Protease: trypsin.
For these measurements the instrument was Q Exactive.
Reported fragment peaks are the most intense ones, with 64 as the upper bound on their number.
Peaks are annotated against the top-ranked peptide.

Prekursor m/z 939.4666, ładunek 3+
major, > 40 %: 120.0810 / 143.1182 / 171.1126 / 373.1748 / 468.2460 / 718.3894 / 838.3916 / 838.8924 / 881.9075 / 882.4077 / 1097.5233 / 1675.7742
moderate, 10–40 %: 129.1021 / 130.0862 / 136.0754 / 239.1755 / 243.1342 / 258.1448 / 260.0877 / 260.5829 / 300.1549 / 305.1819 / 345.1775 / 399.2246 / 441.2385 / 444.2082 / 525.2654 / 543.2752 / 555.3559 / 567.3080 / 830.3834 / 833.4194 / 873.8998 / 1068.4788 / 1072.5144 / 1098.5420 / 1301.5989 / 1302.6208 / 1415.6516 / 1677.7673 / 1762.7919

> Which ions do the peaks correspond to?
143.12 a2; 120.08 imm F; 882.41 y15^2+i; 838.89 y14^2+i; 171.11 b2; 838.39 y14^2; 468.25 y4; 1097.52 y9; 718.39 y6; 1675.77 y14; 373.17 b4; 881.91 y15^2; 129.10 y1-H2O; 136.08 imm Y; 1762.79 y15; 1415.65 y12; 305.18 y3; 243.13 internal-LE; 833.42 y7; 260.09 internal-SDG; 1072.51 y19-NH3^2; 399.22 internal-DGLL; 543.28 b6; 525.27 b6-H2O; 258.14 b3; 345.18 a4; 130.09 y1-NH3

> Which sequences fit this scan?
AVSDGLLEVGISPYNGFTYDHIYGTK, 99%

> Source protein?
Glucose-methanol-choline oxidoreductase N-terminal domain-containing protein (LOC101264132, A0A3Q7GVK8), residues 193 to 218.

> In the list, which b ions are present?
b2, b3, b4 and b6.

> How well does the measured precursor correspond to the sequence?
Against the calculated m/z of 939.4641, the error is +2.7 ppm.